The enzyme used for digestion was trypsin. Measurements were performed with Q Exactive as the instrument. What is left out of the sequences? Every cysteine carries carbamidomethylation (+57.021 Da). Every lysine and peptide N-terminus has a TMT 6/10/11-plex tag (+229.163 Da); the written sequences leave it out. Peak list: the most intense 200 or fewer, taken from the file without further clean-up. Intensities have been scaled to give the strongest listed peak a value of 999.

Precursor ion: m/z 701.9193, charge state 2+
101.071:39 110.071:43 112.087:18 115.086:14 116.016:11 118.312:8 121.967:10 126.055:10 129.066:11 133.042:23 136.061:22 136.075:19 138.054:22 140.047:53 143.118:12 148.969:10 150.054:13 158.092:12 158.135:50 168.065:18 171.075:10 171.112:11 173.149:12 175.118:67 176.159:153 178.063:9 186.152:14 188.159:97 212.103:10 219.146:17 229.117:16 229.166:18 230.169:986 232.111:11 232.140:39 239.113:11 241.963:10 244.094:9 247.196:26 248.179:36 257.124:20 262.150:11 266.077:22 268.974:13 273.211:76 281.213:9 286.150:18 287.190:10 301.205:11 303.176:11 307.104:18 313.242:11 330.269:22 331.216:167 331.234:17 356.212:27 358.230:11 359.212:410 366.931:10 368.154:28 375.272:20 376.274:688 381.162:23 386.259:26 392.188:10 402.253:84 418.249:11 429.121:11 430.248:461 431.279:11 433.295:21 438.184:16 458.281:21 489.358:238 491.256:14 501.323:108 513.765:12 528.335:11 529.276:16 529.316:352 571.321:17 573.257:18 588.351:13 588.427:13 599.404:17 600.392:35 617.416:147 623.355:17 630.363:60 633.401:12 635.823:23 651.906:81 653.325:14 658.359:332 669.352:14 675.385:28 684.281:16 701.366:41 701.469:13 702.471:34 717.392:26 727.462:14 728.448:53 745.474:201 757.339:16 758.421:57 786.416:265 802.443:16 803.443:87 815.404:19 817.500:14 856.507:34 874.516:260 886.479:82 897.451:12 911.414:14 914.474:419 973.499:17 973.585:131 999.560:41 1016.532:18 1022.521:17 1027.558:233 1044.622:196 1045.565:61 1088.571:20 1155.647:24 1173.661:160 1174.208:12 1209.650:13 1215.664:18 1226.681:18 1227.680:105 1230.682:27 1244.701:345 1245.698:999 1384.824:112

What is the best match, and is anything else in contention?
EAVEQQIK (secure, 99%)

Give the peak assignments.
* 230.169 = intact tag
* 376.274 = y1
* 430.248 = b2
* 914.474 = b6
* 359.212 = b1
* 529.316 = b3
* 658.359 = b4
* 786.416 = b5
* 874.516 = y5
* 489.358 = y2
* 1027.558 = b7
* 745.474 = y4
* 1044.622 = y7
* 331.216 = a1
* 617.416 = y3
* 973.585 = y6
* 501.323 = a3
* 402.253 = a2
* 886.479 = a6
* 630.363 = a4
* 758.421 = a5
* 728.448 = y4-NH3
* 999.560 = a7
* 101.071 = immonium Q
* 600.392 = y3-NH3
* 856.507 = y5-H2O
* 257.124 = int. QQ
* 599.404 = y3-H2O
* 229.117 = int. VE
* 727.462 = y4-H2O
* 143.118 = int. AV-CO
* 897.451 = b6-NH3
* 171.112 = int. AV

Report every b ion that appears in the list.
b1, b2, b3, b4, b5, b6 and b7.

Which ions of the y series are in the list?
y1, y2, y3, y4, y5, y6 and y7.

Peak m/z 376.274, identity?
The peak at m/z 376.274 belongs to y1, i.e. the last residue (K), charge 1+.